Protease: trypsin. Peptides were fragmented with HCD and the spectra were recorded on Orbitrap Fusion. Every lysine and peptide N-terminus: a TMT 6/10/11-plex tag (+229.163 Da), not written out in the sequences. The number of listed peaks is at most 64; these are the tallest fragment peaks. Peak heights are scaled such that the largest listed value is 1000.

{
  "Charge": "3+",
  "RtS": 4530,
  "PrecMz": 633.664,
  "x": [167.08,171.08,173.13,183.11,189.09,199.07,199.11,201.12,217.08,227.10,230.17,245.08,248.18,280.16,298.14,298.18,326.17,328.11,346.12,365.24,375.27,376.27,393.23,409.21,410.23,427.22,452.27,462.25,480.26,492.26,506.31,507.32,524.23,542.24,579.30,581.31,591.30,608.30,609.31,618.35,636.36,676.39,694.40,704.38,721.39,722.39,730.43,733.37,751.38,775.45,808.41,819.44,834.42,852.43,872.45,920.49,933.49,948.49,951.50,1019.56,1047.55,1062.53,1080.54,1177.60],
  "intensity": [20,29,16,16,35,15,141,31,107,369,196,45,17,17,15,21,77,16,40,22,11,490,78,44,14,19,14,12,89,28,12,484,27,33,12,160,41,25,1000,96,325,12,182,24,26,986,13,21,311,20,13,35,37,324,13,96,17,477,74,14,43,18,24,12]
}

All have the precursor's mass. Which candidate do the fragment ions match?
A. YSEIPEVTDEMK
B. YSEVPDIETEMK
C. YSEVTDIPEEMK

A; YSEIPEVTDEMK. Match counts for b and y ions: 15 for A, 6 for B and 6 for C.

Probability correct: 0.99
Ion assignments:
- 376.27: y1
- 507.32: y2
- 636.36: y3
- 751.38: y4
- 852.43: y5
- 951.50: y6
- 1080.54: y7
- 1177.60: y8
- 393.23: b1
- 480.26: b2
- 609.31: b3
- 722.39: b4
- 819.44: b5
- 948.49: b6
- 1047.55: b7
- 618.35: y3-H2O
- 733.37: y4-H2O
- 834.42: y5-H2O
- 933.49: y6-H2O
- 1062.53: y7-H2O
- 462.25: b2-H2O
- 591.30: b3-H2O
- 704.38: b4-H2O
- 365.24: a1
- 452.27: a2
- 581.31: a3
- 694.40: a4
- 920.49: a6
- 1019.56: a7
- 173.13: int(VT-CO)
- 183.11: int(VT-H2O)
- 189.09: int(SE-CO)
- 199.07: int(SE-H2O)
- 199.11: int(PE-CO)
- 201.12: int(VT)
- 217.08: int(SE)
- 227.10: int(PE)
- 245.08: int(DE)
- 326.17: int(PEV)
- 328.11: int(TDE-H2O)
- 346.12: int(TDE)
- 427.22: int(SEIP)
- 542.24: int(PEVTD)
- 230.17: tag ion